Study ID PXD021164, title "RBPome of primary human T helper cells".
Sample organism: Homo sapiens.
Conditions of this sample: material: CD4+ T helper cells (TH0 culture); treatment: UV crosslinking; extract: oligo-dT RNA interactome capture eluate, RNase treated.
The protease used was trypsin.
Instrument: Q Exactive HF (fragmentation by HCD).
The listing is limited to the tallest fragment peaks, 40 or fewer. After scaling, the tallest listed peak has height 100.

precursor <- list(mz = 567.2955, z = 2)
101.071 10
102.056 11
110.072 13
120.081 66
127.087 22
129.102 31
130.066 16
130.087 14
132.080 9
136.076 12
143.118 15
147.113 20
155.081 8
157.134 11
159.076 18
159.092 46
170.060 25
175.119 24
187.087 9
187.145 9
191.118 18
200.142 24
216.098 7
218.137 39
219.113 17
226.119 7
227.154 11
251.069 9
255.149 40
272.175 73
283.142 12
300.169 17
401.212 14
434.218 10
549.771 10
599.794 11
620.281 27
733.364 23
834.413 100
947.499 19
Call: WLTLE(cam)VC(cam)R, probability 90%
Precursor error: +5.8 ppm
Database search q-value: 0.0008
Order not fixed by the main ion series: V6-C7
Fragment assignments: 175.119 (y1), 434.218 (y3), 620.281 (y4), 733.364 (y5), 834.413 (y6), 947.499 (y7), 300.169 (b2), 401.212 (b3), 272.175 (a2), 159.092 (immonium W)